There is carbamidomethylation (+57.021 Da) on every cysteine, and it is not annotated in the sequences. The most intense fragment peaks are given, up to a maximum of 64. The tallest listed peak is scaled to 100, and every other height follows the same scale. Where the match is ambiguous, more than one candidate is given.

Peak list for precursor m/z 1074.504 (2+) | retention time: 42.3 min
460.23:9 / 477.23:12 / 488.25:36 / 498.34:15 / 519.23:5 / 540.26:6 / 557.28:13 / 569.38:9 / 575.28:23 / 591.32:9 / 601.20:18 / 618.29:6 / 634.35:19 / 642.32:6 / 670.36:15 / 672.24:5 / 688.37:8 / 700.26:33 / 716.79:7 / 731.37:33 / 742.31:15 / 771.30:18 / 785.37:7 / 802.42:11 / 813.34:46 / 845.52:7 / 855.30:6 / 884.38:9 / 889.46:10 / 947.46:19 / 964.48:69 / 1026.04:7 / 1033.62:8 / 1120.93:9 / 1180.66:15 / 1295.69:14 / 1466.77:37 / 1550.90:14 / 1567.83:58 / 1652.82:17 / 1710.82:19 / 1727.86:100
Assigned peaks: nothing assigned
Shortlist: not identified

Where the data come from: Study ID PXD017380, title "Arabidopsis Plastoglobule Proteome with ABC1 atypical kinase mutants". Sampled organism(s): Arabidopsis thaliana. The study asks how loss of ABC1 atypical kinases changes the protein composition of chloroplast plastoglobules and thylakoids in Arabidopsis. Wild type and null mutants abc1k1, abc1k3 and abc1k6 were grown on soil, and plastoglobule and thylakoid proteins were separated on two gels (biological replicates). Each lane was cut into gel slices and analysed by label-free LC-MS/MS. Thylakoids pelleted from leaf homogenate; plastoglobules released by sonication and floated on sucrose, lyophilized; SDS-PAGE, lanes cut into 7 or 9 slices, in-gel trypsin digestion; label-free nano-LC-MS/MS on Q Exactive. Experimental condition: strain: Col-0; time: 2.5 weeks growth; medium: soil, 16 hour photoperiod. Enzyme used for proteolysis: trypsin. MS/MS acquired on Q Exactive.